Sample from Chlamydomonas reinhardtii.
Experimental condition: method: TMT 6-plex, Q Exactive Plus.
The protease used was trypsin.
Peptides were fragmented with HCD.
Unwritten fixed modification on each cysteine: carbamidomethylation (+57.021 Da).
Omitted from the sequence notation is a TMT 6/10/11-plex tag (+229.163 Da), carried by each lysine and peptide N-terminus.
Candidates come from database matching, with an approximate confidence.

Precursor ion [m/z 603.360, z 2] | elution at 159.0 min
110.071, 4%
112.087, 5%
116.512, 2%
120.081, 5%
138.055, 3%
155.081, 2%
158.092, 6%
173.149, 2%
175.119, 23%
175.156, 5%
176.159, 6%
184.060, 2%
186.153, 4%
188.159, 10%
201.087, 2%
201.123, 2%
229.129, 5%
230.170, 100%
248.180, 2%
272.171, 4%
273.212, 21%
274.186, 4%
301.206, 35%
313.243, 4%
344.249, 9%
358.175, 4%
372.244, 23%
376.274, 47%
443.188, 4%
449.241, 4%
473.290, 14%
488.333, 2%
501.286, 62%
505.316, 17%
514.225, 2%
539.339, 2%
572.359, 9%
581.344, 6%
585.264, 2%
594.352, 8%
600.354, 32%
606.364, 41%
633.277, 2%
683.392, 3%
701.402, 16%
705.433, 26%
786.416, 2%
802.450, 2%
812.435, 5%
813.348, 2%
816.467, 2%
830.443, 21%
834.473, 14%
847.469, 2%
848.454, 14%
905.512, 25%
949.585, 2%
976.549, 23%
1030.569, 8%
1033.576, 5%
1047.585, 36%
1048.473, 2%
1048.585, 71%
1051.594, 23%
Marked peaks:
- 376.274: y1
- 505.316: y2
- 606.364: y3
- 705.433: y4
- 834.473: y5
- 905.512: y6
- 301.206: b1
- 372.244: b2
- 501.286: b3
- 600.354: b4
- 701.402: b5
- 830.443: b6
- 816.467: y5-H2O
- 683.392: b5-H2O
- 812.435: b6-H2O
- 273.212: a1
- 344.249: a2
- 473.290: a3
- 572.359: a4
- 802.450: a6
- 594.352: parent-H2O++
- 201.087: internal-AE
- 201.123: internal-VT
- 230.170: intact tag
Likeliest peptide: AAEVTEK
How sure: 99%
Modifications: only the fixed ones
Molecular formula: C47[13C]8H94N10[15N]2O17
Monoisotopic mass: 1204.7069 Da
Matched intensity: 63%
Cleavages seen: 6 of 6
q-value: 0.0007
Precursor neutral mass: 1204.705 Da